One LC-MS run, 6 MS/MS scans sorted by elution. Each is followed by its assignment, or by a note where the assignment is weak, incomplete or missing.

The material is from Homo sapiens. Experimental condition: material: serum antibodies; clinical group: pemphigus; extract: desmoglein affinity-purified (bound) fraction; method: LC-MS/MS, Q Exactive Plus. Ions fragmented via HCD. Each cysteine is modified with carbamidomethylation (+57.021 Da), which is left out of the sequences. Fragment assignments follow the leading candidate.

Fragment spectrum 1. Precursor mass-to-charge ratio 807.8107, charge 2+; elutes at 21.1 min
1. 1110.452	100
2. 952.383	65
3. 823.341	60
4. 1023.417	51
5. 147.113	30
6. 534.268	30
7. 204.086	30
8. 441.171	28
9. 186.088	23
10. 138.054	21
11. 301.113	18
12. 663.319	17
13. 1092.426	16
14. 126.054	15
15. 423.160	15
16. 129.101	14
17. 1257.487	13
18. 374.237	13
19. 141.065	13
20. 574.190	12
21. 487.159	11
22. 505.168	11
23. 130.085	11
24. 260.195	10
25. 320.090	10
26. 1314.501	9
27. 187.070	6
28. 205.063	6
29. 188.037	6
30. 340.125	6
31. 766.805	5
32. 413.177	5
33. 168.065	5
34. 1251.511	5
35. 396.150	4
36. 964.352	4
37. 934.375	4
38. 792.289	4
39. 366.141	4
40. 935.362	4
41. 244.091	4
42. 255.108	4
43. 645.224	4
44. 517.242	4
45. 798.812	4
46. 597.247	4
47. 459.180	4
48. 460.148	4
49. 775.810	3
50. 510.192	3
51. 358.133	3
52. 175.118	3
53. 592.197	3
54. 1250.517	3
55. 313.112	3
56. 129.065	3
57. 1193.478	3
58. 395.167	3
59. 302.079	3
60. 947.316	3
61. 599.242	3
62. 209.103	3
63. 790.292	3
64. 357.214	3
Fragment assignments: 1110.452 -> y9; 952.383 -> y7; 823.341 -> y6; 1023.417 -> y8; 147.113 -> y1; 534.268 -> y4; 441.171 -> b6-CH4SO; 186.088 -> b3; 301.113 -> b4; 663.319 -> y5; 1092.426 -> y9-H2O; 129.101 -> y1-H2O; 1257.487 -> y10; 374.237 -> y3; 574.190 -> b7-H2O; 487.159 -> b6-H2O; 505.168 -> b6; 130.085 -> y1-NH3; 260.195 -> y2; 320.090 -> internal DGM[+15.9949]; 1314.501 -> y11; 187.070 -> internal AD; 205.063 -> internal GM[+15.9949]; 340.125 -> b5-H2O; 1251.511 -> y11-CH4SO isotope; 934.375 -> y7-H2O; 792.289 -> b9; 935.362 -> y7-NH3; 244.091 -> internal GAD; 645.224 -> b8-H2O; 517.242 -> y4-NH3; 798.812 -> parent-H2O(2+); 775.810 -> parent-CH4SO(2+); 358.133 -> b5; 592.197 -> b7; 1250.517 -> y11-CH4SO; 129.065 -> internal GA; 599.242 -> b8-CH4SO; 357.214 -> y3-NH3
Sequence: GGADGM[+15.9949]SAECECNIK [0.99]

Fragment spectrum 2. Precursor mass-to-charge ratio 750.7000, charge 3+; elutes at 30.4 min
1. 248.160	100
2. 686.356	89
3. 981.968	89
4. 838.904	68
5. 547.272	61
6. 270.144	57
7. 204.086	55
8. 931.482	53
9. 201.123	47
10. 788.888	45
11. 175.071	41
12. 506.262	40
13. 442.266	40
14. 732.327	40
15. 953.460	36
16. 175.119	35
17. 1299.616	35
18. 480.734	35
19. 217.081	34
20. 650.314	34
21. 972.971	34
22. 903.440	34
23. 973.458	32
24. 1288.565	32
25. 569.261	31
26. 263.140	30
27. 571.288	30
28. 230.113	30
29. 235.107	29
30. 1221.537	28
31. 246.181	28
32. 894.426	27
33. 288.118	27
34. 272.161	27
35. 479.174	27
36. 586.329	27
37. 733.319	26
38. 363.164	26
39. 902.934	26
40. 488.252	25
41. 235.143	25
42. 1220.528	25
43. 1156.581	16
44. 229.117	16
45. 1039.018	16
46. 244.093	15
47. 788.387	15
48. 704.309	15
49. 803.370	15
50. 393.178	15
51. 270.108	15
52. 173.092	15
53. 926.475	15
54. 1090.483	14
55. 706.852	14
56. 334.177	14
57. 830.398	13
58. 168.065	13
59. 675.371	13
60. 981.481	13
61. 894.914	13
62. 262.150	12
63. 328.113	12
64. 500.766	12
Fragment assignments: 248.160 -> y2; 981.968 -> y17(2+); 838.904 -> y14(2+); 547.272 -> y5; 270.144 -> b3-H2O; 175.071 -> b2; 506.262 -> internal QTYI; 953.460 -> y16(2+); 1299.616 -> y11; 650.314 -> y11(2+); 972.971 -> y17-H2O(2+); 903.440 -> y15(2+) isotope; 973.458 -> y17-NH3(2+); 894.426 -> y15-NH3(2+); 272.161 -> internal LGT; 902.934 -> y15(2+); 788.387 -> y13(2+); 393.178 -> internal QTY; 173.092 -> y3-H2O(2+); 926.475 -> y8; 706.852 -> y12(2+); 830.398 -> y14-NH3(2+); 675.371 -> y6
Sequence: SSLGTQTYICNVNHKPSN[+0.9840]TK [0.99]

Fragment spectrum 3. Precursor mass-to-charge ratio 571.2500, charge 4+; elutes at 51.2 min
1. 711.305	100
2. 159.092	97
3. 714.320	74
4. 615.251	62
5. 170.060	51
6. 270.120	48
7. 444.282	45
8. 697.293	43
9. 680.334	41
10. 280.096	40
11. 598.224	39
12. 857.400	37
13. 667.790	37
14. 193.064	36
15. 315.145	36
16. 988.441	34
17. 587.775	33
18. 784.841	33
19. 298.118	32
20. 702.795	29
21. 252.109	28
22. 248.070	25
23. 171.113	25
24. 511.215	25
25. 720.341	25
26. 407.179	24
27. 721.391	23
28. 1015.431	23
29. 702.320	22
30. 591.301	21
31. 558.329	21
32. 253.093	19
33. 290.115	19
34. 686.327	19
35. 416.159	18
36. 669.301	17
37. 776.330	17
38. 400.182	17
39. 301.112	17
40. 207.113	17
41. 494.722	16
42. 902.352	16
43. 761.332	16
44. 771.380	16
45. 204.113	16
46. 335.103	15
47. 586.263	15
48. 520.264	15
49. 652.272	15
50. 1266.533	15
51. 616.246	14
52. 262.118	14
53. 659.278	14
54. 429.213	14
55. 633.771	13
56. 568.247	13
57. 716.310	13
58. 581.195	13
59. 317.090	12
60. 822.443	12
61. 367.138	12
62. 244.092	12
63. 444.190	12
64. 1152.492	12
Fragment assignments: 711.305 -> y12(2+); 159.092 -> W immonium; 714.320 -> b6; 615.251 -> b5; 270.120 -> y2; 697.293 -> b6-NH3; 598.224 -> b5-NH3; 857.400 -> y7; 667.790 -> y11(2+); 315.145 -> b2; 988.441 -> y8; 587.775 -> y10(2+); 784.841 -> y13(2+); 298.118 -> b2-NH3; 702.795 -> y12-NH3(2+); 252.109 -> y2-H2O; 248.070 -> internal SC; 720.341 -> y6; 407.179 -> y3; 591.301 -> y5; 253.093 -> y2-NH3; 686.327 -> a6; 776.330 -> y13-NH3(2+); 400.182 -> internal Q[+0.9840]GNV; 301.112 -> internal Q[+0.9840]GN; 494.722 -> y8(2+); 761.332 -> parent(3+); 335.103 -> internal SCS; 520.264 -> y4; 659.278 -> y11-NH3(2+); 317.090 -> internal SCS-H2O; 444.190 -> b3
Sequence: WQQ[+0.9840]GNVFSCSVMHEALHNH [0.90] or WQQGN[+0.9840]VFSCSVMHEALHNH [0.10]
The doubt is over which residue is modified.

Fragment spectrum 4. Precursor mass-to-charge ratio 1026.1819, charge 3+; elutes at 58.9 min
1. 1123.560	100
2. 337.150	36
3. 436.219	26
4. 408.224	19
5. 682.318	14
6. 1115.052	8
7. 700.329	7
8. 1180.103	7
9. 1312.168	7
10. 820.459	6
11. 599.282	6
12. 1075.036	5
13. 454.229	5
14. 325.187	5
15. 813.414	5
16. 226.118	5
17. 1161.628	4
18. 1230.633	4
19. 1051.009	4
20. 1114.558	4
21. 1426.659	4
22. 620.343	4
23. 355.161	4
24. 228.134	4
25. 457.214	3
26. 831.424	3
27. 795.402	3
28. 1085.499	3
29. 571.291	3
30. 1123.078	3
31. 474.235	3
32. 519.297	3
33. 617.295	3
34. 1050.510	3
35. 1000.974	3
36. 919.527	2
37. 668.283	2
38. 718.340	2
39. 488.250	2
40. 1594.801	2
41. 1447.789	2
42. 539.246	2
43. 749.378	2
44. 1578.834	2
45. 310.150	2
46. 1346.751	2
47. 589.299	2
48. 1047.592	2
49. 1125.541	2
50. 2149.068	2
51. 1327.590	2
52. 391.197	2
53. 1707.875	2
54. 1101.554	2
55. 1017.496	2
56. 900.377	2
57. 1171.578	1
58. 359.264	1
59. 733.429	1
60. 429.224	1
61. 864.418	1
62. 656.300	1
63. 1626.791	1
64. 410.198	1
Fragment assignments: 1123.560 -> y20(2+); 337.150 -> b3-H2O; 436.219 -> b4-H2O; 1115.052 -> y20-NH3(2+); 700.329 -> b6-H2O; 1180.103 -> y21(2+); 1312.168 -> y23(2+); 599.282 -> b5-H2O; 1075.036 -> y19(2+); 454.229 -> b4; 325.187 -> internal PQV; 813.414 -> b7-H2O; 226.118 -> internal PQ; 1230.633 -> y22(2+); 1051.009 -> b18(2+); 1114.558 -> y20-H2O(2+); 355.161 -> b3; 228.134 -> internal QV; 831.424 -> b7; 474.235 -> internal TCLV; 617.295 -> b5; 718.340 -> b6; 488.250 -> internal PQVY; 1447.789 -> y13; 539.246 -> internal PPSQE; 1578.834 -> y14; 1346.751 -> y12; 589.299 -> a5; 2149.068 -> y19; 391.197 -> internal QVY; 1707.875 -> y15; 1017.496 -> y18-H2O(2+); 1171.578 -> y21-NH3(2+)
Sequence: EPQVYTLPPSQEEMTKNQVSLTCLVKG [0.90]

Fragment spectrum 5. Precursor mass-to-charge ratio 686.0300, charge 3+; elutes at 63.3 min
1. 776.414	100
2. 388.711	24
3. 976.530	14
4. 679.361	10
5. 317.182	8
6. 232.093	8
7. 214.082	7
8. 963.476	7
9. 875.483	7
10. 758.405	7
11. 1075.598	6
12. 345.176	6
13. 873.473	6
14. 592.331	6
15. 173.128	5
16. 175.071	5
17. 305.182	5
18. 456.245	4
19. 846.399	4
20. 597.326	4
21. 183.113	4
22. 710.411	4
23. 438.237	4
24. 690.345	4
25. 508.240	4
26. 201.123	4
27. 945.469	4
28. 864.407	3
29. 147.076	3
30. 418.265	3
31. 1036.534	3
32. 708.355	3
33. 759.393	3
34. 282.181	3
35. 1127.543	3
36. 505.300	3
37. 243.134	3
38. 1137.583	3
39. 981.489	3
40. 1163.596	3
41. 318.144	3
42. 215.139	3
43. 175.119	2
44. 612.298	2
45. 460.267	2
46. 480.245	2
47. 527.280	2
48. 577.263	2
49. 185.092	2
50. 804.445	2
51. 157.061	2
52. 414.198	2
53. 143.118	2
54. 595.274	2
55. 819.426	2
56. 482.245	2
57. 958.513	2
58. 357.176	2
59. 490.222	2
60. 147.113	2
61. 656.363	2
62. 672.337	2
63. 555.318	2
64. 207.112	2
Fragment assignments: 776.414 -> y8; 388.711 -> y8(2+); 976.530 -> y10; 679.361 -> y7; 317.182 -> a4; 232.093 -> b3; 214.082 -> b3-H2O; 963.476 -> b10-H2O; 875.483 -> y9; 758.405 -> y8-H2O; 1075.598 -> y11; 345.176 -> b4; 592.331 -> y6; 175.071 -> b2; 305.182 -> y3; 690.345 -> b7-H2O; 508.240 -> b5; 201.123 -> y4-NH3(2+); 864.407 -> b9-H2O; 147.076 -> a2; 418.265 -> y4; 708.355 -> b7; 759.393 -> y8-NH3; 505.300 -> y5; 981.489 -> b10; 1163.596 -> b12-H2O; 480.245 -> a5; 577.263 -> b6-H2O; 185.092 -> internal PS; 157.061 -> b2-H2O; 595.274 -> b6; 958.513 -> y10-H2O; 147.113 -> y1
Sequence: SSGLYSLSSVVTVPSSSLGTK [0.99]

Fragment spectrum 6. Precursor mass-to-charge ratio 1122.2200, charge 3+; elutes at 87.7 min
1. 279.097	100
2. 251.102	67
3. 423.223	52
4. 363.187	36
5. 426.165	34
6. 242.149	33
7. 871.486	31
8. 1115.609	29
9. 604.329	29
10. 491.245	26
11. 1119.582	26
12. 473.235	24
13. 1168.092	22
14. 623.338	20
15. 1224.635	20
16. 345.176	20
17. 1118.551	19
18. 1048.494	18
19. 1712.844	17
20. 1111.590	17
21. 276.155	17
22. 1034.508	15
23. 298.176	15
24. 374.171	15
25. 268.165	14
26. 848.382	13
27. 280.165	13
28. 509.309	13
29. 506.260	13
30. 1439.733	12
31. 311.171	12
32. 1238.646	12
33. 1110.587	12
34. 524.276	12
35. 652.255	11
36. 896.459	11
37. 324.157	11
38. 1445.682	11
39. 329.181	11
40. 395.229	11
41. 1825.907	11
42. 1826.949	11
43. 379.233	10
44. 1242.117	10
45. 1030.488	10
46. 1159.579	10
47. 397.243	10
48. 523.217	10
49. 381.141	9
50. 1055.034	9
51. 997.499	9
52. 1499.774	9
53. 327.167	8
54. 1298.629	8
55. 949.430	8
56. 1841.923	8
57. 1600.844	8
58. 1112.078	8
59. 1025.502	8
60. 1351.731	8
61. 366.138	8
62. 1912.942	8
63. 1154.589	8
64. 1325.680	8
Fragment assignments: 279.097 -> b2; 251.102 -> a2; 423.223 -> internal PEPV; 363.187 -> y4; 426.165 -> b3; 242.149 -> internal LQ; 871.486 -> y9; 604.329 -> y6; 491.245 -> y5; 473.235 -> y5-H2O; 623.338 -> internal PEPVTV; 345.176 -> y4-H2O; 1048.494 -> b9; 276.155 -> y3; 298.176 -> internal PVT; 374.171 -> internal FPE; 268.165 -> internal PAV; 848.382 -> b7; 280.165 -> internal PVT-H2O; 509.309 -> internal PAVLQ; 311.171 -> internal LQS-H2O; 1238.646 -> y12-H2O; 652.255 -> b5; 324.157 -> internal PEP; 329.181 -> internal LQS; 1030.488 -> b9-H2O; 397.243 -> internal PVTV; 523.217 -> b4; 1499.774 -> y15; 949.430 -> b8; 1600.844 -> y16
Sequence: DYFPEPVTVSWN[+0.9840]SGALTSGVHTFPAVLQSSGL [0.50] or DYFPEPVTVSWNSGALTSGVHTFPAVLQSSGL via the M+1 peak [0.40]
The extra dalton could be deamidation or an isotope peak.